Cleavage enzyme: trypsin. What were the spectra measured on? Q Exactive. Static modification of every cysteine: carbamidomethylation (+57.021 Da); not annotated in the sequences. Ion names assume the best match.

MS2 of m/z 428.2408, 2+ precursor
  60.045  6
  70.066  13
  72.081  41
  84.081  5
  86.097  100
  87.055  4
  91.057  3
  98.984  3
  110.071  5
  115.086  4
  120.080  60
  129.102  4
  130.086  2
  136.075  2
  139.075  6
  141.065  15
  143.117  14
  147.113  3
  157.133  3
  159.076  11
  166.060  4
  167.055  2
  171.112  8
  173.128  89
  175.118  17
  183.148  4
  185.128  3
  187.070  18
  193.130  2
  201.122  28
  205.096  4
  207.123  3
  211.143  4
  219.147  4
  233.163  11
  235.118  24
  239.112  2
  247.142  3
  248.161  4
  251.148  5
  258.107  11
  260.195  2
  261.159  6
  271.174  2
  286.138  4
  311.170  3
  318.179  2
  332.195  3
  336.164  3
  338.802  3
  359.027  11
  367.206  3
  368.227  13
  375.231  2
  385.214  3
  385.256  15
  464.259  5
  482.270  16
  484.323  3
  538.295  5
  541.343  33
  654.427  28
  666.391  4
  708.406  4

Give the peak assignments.
y1+ +R (175.118); y3+ +SI (375.231); y4+ +Y (538.295); y6+ +GL (708.406); b2+ +FG (205.096); b3+ +L (318.179); y2-NH3+ (271.174); imm. S (60.045); imm. L/I (86.097); imm. F (120.080); imm. Y (136.075)

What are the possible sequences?
FGLYSIR
P(correct): 0.90
Probably mixed in: SLLGVPLR, charge 2, m/z 427.77; its peaks: b2+ (201.122); y3+ (385.256); y4+ (484.323); y5+ (541.343); y6+ (654.427)